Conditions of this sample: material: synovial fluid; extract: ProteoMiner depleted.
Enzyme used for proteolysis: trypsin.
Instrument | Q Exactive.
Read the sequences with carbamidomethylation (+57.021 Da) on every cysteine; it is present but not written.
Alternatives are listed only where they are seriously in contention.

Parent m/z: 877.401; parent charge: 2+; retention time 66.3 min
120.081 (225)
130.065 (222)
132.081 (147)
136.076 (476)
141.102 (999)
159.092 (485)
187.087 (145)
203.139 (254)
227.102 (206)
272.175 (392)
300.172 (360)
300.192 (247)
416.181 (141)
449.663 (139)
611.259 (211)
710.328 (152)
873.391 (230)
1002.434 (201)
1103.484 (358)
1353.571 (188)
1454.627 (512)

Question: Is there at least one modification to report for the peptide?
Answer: No reportable modification.

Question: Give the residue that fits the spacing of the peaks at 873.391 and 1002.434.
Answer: The spacing comes out at 129.043. That corresponds to glutamate (E), residue mass 129.043.

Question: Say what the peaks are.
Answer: y4 611.259 | y5 710.328 | y6 873.391 | y7 1002.434 | y8 1103.484 | y10 1353.571 | y11 1454.627 | b2 300.172 | a2 272.175 | F immonium 120.081 | Y immonium 136.076 | W immonium 159.092

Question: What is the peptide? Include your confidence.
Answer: IWTSYTEYVFCRE, probability 0.99